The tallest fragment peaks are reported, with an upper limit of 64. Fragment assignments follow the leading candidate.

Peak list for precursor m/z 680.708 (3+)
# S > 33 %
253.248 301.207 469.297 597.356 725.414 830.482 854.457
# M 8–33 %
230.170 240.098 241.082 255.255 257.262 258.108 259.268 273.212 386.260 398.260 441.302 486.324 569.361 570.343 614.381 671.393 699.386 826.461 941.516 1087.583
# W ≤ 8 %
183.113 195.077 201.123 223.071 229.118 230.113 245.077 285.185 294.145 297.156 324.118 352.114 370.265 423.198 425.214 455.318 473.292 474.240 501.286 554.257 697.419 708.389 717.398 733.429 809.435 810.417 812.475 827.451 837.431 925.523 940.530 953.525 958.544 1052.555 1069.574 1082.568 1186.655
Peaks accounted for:
y4	733.429
y5 +P	830.482
y6 +Q	958.544
y7 +E	1087.583
y8 +V	1186.655
b1 +[TMT6plex]-A	301.207
b2 +P	398.260
b3 +A	469.297
b4 +Q	597.356
b5 +Q	725.414
b6 +E	854.457
b7 +V	953.525
b8 +E	1082.568
y5-H2O	812.475
y6-H2O	940.530
y6-NH3	941.516
y7-H2O	1069.574
b5-NH3	708.389
b6-NH3	837.431
a1	273.212
a2	370.265
a3	441.302
a4	569.361
a5	697.419
a6	826.461
internal EV-CO	201.123
internal EV	229.118
internal QE-CO	230.113
internal QE-H2O	240.098
internal DE	245.077
internal QE	258.108
internal PAQ	297.156
internal PAQQ	425.214
internal PK[TMT6plex]	455.318
internal K[TMT6plex]D	473.292
internal PAQQE	554.257
internal PK[TMT6plex]D	570.343
internal PK[TMT6plex]DE	699.386
whole tag	230.170
Proposed peptide: [TMT6plex]-APAQQEVEQPK[TMT6plex]DEL
How sure: 99%
Modifications: a TMT 6/10/11-plex tag on the N-terminus and a TMT 6/10/11-plex tag on K11
Chemical formula: C83[13C]8H148N20[15N]2O30
Monoisotopic mass: 2039.0941 Da
Bond coverage: 10 of 13
Measured neutral mass: 2039.102 Da

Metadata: Origin (species): Lathyrus oleraceus subsp. oleraceus. The sample: material: seed protein isolate. Proteins were digested with trypsin. Instrument used: Q Exactive.